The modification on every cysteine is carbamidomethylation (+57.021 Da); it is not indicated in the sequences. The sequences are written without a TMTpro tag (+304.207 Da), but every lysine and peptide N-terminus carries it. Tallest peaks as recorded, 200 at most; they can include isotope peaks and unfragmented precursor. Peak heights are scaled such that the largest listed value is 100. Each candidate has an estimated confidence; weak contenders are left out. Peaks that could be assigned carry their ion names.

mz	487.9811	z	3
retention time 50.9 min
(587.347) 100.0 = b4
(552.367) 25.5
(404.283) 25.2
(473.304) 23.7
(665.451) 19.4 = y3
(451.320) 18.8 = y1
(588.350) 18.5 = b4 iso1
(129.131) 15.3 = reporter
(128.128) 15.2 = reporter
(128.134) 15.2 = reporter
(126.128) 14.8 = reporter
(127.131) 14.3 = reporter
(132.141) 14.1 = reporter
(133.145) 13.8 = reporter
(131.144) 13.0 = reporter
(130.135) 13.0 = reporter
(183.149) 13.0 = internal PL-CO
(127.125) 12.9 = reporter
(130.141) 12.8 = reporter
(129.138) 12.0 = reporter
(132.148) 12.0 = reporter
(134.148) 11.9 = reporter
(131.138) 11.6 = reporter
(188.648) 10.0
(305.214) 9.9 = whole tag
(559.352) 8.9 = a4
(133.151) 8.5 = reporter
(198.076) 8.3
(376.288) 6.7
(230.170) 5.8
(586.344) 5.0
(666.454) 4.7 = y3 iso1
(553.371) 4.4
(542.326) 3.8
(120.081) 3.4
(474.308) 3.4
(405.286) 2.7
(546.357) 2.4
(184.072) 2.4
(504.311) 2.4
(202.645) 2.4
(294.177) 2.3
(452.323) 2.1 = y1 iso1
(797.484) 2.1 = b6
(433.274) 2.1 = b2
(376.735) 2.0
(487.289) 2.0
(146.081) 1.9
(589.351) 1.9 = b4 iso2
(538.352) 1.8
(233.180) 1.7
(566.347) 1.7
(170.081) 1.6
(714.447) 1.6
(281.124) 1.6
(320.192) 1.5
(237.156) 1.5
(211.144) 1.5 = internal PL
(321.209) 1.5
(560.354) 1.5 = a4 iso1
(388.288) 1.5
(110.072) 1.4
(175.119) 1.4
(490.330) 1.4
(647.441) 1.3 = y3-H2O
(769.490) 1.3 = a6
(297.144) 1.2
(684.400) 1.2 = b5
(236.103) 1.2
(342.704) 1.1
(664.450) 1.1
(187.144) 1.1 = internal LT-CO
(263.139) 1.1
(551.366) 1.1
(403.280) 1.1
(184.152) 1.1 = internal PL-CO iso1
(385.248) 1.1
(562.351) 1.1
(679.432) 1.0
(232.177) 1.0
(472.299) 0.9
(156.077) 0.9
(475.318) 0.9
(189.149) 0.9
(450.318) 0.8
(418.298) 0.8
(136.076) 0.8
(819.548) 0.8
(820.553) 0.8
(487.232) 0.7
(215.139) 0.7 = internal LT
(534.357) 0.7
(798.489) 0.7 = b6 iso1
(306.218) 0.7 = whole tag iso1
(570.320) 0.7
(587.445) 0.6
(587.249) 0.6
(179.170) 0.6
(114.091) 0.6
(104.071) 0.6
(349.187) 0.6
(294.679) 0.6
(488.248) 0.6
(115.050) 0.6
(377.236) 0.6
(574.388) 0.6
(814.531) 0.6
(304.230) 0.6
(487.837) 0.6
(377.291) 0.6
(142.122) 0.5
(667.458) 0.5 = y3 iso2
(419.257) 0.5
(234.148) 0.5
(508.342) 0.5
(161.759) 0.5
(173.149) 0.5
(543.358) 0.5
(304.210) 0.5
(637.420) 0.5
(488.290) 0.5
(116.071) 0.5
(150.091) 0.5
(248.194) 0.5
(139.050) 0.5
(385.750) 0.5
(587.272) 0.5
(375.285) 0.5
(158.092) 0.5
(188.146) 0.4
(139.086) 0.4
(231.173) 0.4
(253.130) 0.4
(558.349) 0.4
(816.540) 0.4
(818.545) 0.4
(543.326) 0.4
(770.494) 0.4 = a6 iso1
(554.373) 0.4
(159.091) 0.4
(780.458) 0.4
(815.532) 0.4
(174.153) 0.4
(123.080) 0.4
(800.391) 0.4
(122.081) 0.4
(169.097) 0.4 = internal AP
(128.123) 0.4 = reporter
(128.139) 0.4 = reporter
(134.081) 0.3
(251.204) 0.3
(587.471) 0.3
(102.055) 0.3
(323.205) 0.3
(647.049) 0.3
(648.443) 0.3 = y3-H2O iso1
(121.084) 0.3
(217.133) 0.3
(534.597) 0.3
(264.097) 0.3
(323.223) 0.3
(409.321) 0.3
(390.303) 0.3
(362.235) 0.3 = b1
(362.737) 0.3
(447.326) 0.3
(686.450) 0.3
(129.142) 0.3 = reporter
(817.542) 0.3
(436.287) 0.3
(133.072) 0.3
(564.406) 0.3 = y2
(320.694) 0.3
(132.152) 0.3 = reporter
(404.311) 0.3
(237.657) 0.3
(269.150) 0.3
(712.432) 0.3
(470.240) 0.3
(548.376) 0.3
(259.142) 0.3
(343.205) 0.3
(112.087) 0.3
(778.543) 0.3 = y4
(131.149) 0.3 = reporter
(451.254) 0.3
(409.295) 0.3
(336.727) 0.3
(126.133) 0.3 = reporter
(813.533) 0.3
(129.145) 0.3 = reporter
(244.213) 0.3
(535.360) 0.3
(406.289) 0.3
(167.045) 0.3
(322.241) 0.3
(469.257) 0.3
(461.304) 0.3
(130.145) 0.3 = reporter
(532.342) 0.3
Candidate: GAPGPLTLK (prob. 95%)
Error: +0.2 ppm | Explained intensity: 66% | Bond coverage: 7 of 8 | Source protein: Zyxin (ZYX, Q15942) | Protein positions: 346-354 | Protein's organism: Homo sapiens | Precursor neutral mass: 1460.921 Da | Peptide ends: one end was not made by the enzyme | Residues the ladder does not order: P3-G4

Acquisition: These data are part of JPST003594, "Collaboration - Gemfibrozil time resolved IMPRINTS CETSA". Sample origin: Homo sapiens. The sample: strain: PC3; fraction: 18. Protease: trypsin. MS instrument: Q Exactive | fragmentation: HCD.